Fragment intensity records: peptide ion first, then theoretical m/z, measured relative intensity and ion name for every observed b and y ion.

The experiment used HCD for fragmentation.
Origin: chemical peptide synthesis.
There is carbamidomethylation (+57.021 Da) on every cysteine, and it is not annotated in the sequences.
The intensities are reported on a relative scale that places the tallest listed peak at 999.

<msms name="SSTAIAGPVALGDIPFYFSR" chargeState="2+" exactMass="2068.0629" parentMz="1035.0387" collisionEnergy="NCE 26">
<mzs>175.1190 262.1510 276.1190 347.1561 409.2194 460.2402 531.2773 572.2827 588.2988 685.3515 719.3511 741.3930 769.9037 784.4199 805.4223 816.4039 855.4570 861.9643 897.4828 929.4880 948.0067 968.5411 1025.5626 1044.5149 1101.5364 1140.5895 1214.6205 1253.6736 1285.6576 1384.7260 1481.7787 1497.7948 1538.8002 1609.8373 1722.9214</mzs>
<intensities>47 114 36 422 210 343 263 88 175 16 17 161 159 133 191 999 223 104 40 254 15 191 80 123 738 69 379 216 338 37 554 14 652 369 34</intensities>
<assignment>"y1" "y2" "b3" "b4" "y3" "b5" "b6" "y4" "b7" "b8" "y5" "y13++" "y14++" "b9" "y15++" "y6" "b10" "y16++" "y17++" "y7" "y18++" "b11" "b12" "y8" "y9" "b13" "y10" "b14" "y11" "y12" "y13" "b16" "y14" "y15" "y16"</assignment>
</msms>

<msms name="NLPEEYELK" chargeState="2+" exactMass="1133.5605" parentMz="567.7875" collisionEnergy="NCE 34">
<mzs>147.1128 228.1343 260.1969 389.2395 454.2240 454.2296 552.3028 681.3454 810.3880 907.4407</mzs>
<intensities>132 150 238 87 485 485 183 248 255 999</intensities>
<assignment>"y1" "b2" "y2" "y3" "y7++" "b4" "y4" "y5" "y6" "y7"</assignment>
</msms>

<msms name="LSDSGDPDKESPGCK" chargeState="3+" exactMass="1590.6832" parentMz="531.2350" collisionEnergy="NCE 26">
<mzs>147.1128 201.1234 231.1125 274.6285 307.1435 316.1503 364.1649 403.1823 460.2038 460.7108 461.2177 509.2371 522.7277 548.2497 566.2437 566.7506 575.2308 595.2614 638.7773 672.2835 677.2923 696.2908 739.8068 787.3104 805.3873 915.4054 920.4142 1017.4670 1131.4800 1132.4939 1189.5154</mzs>
<intensities>8 149 5 2 4 16 5 8 2 2 40 232 2 22 7 14 32 65 195 1 17 833 999 3 10 1 4 31 1 1 1</intensities>
<assignment>"y1" "b2" "y4++" "y5++" "y2" "b3" "y3" "b4" "b5" "y8++" "y4" "y9++" "b10++" "y5" "b11++" "y10++" "b6" "y11++" "y12++" "b7" "y6" "y13++" "y14++" "b8" "y7" "b9" "y8" "y9" "b11" "y10" "y11"</assignment>
</msms>

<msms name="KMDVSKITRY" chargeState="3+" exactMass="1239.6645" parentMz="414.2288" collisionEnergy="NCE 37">
<mzs>182.0812 260.1427 338.1823 340.7081 375.1697 384.2242 433.7584 439.2299 474.2381 491.2718 552.3140 556.7921 561.2701 680.4090 689.3651 767.4410 866.5094 981.5364</mzs>
<intensities>75 18 105 57 67 75 22 828 32 18 999 27 16 301 32 491 93 104</intensities>
<assignment>"y1" "b2" "y2" "y5++" "b3" "y6++" "y7++" "y3" "b4" "y8++" "y4" "y9++" "b5" "y5" "b6" "y6" "y7" "y8"</assignment>
</msms>

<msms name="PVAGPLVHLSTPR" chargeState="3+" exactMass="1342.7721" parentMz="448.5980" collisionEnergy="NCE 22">
<mzs>197.1284 268.1656 355.7008 386.2292 422.2398 442.7713 460.2514 510.3035 538.8142 573.3355 574.3328 623.8669 634.3923 710.3944</mzs>
<intensities>190 39 97 80 85 39 96 81 140 115 999 192 35 96</intensities>
<assignment>"b2" "b3" "y6++" "b8++" "b5" "b9++" "y4" "y9++" "y10++" "y5" "y11++" "y12++" "b7" "y6"</assignment>
</msms>

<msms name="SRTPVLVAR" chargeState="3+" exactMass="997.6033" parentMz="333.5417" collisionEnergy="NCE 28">
<mzs>173.0977 173.1159 175.1190 221.6241 229.6579 244.1404 246.1561 271.1583 327.7003 345.1881 345.2245 442.2408 456.2929 458.3085 541.3093 557.3770 654.3933 753.4617</mzs>
<intensities>31 33 269 68 33 91 354 4 5 657 758 25 4 999 663 39 110 1</intensities>
<assignment>"b3++" "y3++" "y1" "b4++" "y4++" "b2" "y2" "b5++" "b6++" "b3" "y3" "b4" "y8++" "y4" "b5" "y5" "b6" "b7"</assignment>
</msms>

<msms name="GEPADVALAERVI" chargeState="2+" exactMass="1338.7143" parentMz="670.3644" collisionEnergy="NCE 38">
<mzs>132.1019 187.0713 231.1703 284.1241 355.1612 387.2714 470.1881 516.3140 569.2566 577.3324 587.3511 700.4352 771.4723 870.5407 985.5677 1056.6047 1109.5586 1153.6576</mzs>
<intensities>10 89 19 999 29 129 14 113 18 37 387 430 763 326 379 264 4 146</intensities>
<assignment>"y1" "b2" "y2" "b3" "b4" "y3" "b5" "y4" "b6" "y11++" "y5" "y6" "y7" "y8" "y9" "y10" "b11" "y11"</assignment>
</msms>

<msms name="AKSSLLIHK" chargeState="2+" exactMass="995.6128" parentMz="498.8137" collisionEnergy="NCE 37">
<mzs>147.1128 200.1394 284.1717 287.1714 374.2034 397.2558 463.2951 510.3398 600.3715 710.4559 713.4556 797.4880 925.5829</mzs>
<intensities>373 352 999 59 29 213 48 118 76 148 34 625 29</intensities>
<assignment>"y1" "b2" "y2" "b3" "b4" "y3" "y8++" "y4" "b6" "y6" "b7" "y7" "y8"</assignment>
</msms>

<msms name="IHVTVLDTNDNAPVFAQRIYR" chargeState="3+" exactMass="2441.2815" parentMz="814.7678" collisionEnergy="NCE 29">
<mzs>175.1190 251.1503 332.2130 338.1823 350.2187 451.2664 477.2694 550.3348 575.3300 610.8486 663.4188 667.8701 725.3835 782.4050 832.9288 890.4423 946.9843 953.5316 996.5185 1047.0424 1096.5765 1108.5634 1220.6898 1334.7328</mzs>
<intensities>59 726 14 28 356 72 16 51 15 26 29 304 30 42 361 210 385 28 198 971 999 27 12 14</intensities>
<assignment>"y1" "b2" "b6++" "y2" "b3" "y3" "y7++" "b5" "y9++" "y10++" "b6" "y11++" "y12++" "y13++" "y14++" "y15++" "y16++" "y7" "y17++" "y18++" "y19++" "b10" "y10" "y11"</assignment>
</msms>

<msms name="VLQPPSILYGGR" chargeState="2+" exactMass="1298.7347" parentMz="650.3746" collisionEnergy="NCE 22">
<mzs>175.1190 213.1598 232.1404 289.1619 341.2183 431.7427 438.2711 452.2252 480.2691 544.2984 565.3093 600.8404 622.3559 678.3933 735.4399 765.4254 848.5240 862.4781 959.5309 1011.5873 1087.5895</mzs>
<intensities>2 157 4 41 420 48 15 46 999 155 65 16 3 8 8 7 4 66 778 4 44</intensities>
<assignment>"y1" "b2" "y2" "y3" "b3" "y8++" "b4" "y4" "y9++" "y10++" "y5" "y11++" "b6" "y6" "b7" "y7" "b8" "y8" "y9" "b9" "y10"</assignment>
</msms>

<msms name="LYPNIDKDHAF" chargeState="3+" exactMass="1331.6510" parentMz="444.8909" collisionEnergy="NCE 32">
<mzs>166.0863 237.1234 277.1547 374.1823 480.2327 489.2092 528.7591 617.3042 732.3311 845.4152 959.4581</mzs>
<intensities>999 217 130 383 220 214 692 312 614 503 609</intensities>
<assignment>"y1" "y2" "b2" "y3" "y8++" "y4" "y9++" "y5" "y6" "y7" "y8"</assignment>
</msms>

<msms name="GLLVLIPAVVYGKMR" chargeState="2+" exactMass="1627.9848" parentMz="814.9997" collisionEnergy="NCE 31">
<mzs>171.1128 175.1190 284.1969 306.1594 383.2653 491.2759 496.3493 510.7866 567.3286 609.4334 623.8707 654.3392 729.9469 753.4076 852.4760 923.5131 1020.5659 1133.6499 1246.7340 1345.8025</mzs>
<intensities>33 33 270 7 254 12 286 108 32 57 14 18 6 26 16 19 999 181 147 35</intensities>
<assignment>"b2" "y1" "b3" "y2" "b4" "y4" "b5" "y9++" "y10++" "b6" "y11++" "y5" "y13++" "y6" "y7" "y8" "y9" "y10" "y11" "y12"</assignment>
</msms>

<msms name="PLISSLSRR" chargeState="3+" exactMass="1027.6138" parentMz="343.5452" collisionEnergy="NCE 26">
<mzs>175.1190 209.6297 211.1441 266.1717 309.6877 324.2282 331.2201 353.2037 409.7458 411.2602 418.2521 427.7584 466.2878 498.2922 531.3362 618.3682 705.4002 818.4843</mzs>
<intensities>44 2 83 4 17 5 3 182 999 2 14 1 982 2 2 11 34 2</intensities>
<assignment>"y1" "y3++" "b2" "y4++" "y5++" "b3" "y2" "y6++" "y7++" "b4" "y3" "b8++" "y8++" "b5" "y4" "y5" "y6" "y7"</assignment>
</msms>